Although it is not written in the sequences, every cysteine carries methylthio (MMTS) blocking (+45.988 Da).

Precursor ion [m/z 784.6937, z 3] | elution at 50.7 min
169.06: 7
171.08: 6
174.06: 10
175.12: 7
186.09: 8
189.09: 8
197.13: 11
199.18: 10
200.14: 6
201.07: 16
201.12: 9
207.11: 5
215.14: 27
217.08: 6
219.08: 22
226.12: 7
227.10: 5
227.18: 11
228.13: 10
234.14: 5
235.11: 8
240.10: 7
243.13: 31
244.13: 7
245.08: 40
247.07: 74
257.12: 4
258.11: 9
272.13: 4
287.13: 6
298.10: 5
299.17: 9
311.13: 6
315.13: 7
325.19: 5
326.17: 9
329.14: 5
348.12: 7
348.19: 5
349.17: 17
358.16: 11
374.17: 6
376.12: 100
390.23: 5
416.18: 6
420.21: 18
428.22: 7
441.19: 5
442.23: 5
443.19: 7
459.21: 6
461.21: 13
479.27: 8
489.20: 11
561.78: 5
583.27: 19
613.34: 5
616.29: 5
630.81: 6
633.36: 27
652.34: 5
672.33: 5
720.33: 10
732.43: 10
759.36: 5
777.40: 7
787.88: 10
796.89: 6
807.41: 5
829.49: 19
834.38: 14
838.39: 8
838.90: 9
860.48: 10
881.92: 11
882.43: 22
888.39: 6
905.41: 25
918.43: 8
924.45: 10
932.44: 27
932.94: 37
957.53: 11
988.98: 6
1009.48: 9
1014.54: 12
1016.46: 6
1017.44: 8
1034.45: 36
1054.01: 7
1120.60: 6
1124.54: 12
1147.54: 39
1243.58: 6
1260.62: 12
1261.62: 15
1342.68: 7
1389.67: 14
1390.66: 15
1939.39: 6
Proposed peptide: MDEITSTGQELLEANHYASDK (high, 99%)
Modifications: none | Molecular formula: C98H154N26O39S | Monoisotopic mass: 2351.0587 Da | Matched intensity: 69% | Bonds covered: 17 of 20 | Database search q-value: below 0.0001 | Observed mass: 2351.059 Da | Stretches of unproven order: M1-D2, S19-K21
Labelled peaks:
TS-H2O internal	171.08
GQ internal	186.09
TS internal	189.09
IT-H2O internal	197.13
LL-CO internal	199.18
YA-CO internal	207.11
IT internal	215.14
DE-CO internal	217.08
a2	219.08
LL internal	227.18
YA internal	235.11
QE-H2O internal	240.10
EI internal	243.13
y2-H2O	244.13
DE internal	245.08
b2	247.07
QE internal	258.11
TGQ internal	287.13
GQE internal	315.13
a3	348.12
y3	349.17
DEI internal	358.16
STGQ internal	374.17
b3	376.12
TGQE internal	416.18
y4	420.21
GQEL internal	428.22
DEIT internal	459.21
a4	461.21
b4	489.20
y5	583.27
y11++	630.81
y6	720.33
y13++	759.36
y14++	787.88
y7	834.38
y15++	838.39
y16++	881.92
y16++ isotope	882.43
y8-NH3	888.39
y8	905.41
y17++	932.44
y17++ isotope	932.94
y18++	988.98
y9-NH3	1017.44
y9	1034.45
y10	1147.54
y11-NH3	1243.58
y11	1260.62
y11 isotope	1261.62
y12	1389.67
y12 isotope	1390.66

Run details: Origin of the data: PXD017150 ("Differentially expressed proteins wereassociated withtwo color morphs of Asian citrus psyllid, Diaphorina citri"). Derived from Diaphorina citri. The proteins underwent trypsin digestion. Acquisition was done on Q Exactive.